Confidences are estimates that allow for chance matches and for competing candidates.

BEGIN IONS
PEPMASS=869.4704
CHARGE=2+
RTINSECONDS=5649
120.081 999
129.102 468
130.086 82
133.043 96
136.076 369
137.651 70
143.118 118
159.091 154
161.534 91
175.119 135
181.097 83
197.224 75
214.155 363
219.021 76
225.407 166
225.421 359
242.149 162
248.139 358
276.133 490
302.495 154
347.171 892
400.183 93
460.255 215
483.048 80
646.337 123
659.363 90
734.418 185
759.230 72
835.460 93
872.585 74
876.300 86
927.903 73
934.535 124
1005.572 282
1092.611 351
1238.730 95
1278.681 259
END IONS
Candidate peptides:
  [Carbamidomethyl]-AFALWSAVTPLTFTR	0.70
  something unlisted	0.30
Precursor neutral mass: 1736.926 Da
Assigned peaks:
175.119 y1
734.418 y6
835.460 y7
934.535 y8
1005.572 y9
1092.611 y10
1278.681 y11
276.133 b2
347.171 b3
460.255 b4
646.337 b5
248.139 a2
120.081 imm F
159.091 imm W

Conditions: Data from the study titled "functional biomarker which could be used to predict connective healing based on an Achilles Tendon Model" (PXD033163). Sample origin: Homo sapiens. Conditions of this sample: material: Achilles tendon biopsy; clinical group: acute Achilles tendon rupture; method: C18 nanoLC, Q Exactive HF, data-dependent HCD. The peptides come from proteins digested with trypsin. Fragmentation type: HCD.